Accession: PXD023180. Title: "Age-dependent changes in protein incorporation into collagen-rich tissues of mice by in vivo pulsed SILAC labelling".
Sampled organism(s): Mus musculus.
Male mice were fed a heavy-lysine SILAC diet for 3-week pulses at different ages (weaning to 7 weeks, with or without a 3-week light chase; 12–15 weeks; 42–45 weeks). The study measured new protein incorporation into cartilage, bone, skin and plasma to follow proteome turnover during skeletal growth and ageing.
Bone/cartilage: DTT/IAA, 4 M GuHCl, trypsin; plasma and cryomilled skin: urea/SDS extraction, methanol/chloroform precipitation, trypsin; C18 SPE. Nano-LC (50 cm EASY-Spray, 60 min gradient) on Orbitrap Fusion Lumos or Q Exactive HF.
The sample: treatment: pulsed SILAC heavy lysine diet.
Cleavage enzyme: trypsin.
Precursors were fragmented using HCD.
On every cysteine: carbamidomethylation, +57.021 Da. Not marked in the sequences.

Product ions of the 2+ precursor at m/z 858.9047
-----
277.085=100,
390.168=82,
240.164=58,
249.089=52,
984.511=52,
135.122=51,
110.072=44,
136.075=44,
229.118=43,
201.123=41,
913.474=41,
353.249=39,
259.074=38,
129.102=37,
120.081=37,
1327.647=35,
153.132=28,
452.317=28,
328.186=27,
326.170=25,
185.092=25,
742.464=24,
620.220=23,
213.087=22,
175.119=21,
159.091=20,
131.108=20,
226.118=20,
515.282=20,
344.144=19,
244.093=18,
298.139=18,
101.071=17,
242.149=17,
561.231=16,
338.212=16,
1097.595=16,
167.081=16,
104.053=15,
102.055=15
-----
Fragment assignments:
ion	m/z
y1 +K(+6)	153.132
y2 +S	240.164
y3 +I	353.249
y4 +V	452.317
y8	913.474
y9 +A	984.511
y10 +L	1097.595
y12 +DD	1327.647
b2 +M(ox)E	277.085
b3 +I	390.168
b5 +DD	620.220
y1-H2O	135.122
b2-CH4SO	213.087
b2-H2O	259.074
b3-CH4SO	326.170
a2	249.089
internal IS	201.123
internal ID	229.118
internal IDD	344.144
immonium E	102.055
immonium M	104.053
Shortlist:
* M(ox)EIDDLASNMEVISK(+6) - high
Formula: C64[13C]6H119N17O28S2
Cleavages seen: 9 of 14
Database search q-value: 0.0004
Observed mass: 1715.795 Da
Residues whose order the peaks leave open: M1-E2, S8-E11